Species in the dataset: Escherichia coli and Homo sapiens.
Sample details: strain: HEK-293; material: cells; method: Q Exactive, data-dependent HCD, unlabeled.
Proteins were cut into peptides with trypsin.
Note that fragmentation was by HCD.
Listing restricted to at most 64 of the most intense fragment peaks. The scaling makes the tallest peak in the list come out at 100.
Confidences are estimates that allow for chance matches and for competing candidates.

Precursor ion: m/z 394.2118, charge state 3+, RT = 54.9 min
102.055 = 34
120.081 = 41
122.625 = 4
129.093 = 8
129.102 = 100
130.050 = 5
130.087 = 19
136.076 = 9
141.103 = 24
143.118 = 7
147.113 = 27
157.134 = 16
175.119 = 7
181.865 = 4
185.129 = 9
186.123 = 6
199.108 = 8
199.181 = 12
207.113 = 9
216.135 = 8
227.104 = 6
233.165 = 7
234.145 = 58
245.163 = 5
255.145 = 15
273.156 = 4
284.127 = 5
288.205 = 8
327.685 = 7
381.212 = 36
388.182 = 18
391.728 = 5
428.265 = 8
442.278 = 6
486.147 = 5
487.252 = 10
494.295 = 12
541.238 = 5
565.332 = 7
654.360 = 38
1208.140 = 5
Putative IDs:
  (+57.02)-KSDVEAIFSK: fair
  K(+57.02)SDVEAIFSK: speculative
These differ only in where the modification sits.
Neutral mass: 1179.614 Da
Peak labels under the best match:
147.11	y1
234.15	y2
381.21	y3
494.30	y4
565.33	y5
186.12	b1
273.16	b2
388.18	b3
487.25	b4
129.10	y1-H2O
130.09	y1-NH3
216.14	y2-H2O
255.15	b2-H2O
245.16	a2
157.13	AI-CO internal
185.13	AI internal
102.06	imm(E)
120.08	imm(F)